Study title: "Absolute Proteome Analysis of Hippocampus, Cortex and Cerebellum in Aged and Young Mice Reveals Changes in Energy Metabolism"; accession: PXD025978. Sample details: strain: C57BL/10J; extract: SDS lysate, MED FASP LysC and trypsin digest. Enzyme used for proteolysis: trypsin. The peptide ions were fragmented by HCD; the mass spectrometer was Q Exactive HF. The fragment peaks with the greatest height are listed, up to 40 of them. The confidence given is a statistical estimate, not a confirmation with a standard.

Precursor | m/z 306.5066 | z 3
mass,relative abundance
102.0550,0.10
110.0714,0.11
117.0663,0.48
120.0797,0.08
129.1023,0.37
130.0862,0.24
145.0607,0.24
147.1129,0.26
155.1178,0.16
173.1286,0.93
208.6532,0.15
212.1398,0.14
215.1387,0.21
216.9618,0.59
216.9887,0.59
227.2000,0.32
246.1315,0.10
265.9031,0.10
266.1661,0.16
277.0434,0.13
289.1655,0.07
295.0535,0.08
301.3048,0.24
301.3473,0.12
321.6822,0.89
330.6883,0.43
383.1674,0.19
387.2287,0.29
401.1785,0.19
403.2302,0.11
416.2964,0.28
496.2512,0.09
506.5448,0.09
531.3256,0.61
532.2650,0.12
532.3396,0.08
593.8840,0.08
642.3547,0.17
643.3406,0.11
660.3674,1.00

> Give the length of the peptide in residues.
It has 8 residues.

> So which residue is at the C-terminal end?
Residue: lysine (K).

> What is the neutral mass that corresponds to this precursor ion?
916.498 Da, from (m/z − 1.00728) × 3.

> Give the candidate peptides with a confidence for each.
GSIEDRLK, probability 0.99

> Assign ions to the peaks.
* 102.0550 = E immonium
* 117.0663 = a2
* 129.1023 = y1-H2O
* 130.0862 = y1-NH3
* 145.0607 = b2
* 147.1129 = y1
* 208.6532 = y3^2+
* 266.1661 = y4^2+
* 321.6822 = y5-H2O^2+
* 330.6883 = y5^2+
* 383.1674 = internal EDR-H2O
* 387.2287 = y6^2+
* 401.1785 = internal EDR
* 416.2964 = y3
* 531.3256 = y4
* 642.3547 = y5-H2O
* 643.3406 = y5-NH3
* 660.3674 = y5

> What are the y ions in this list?
y1, y3, y4, y5 and y6.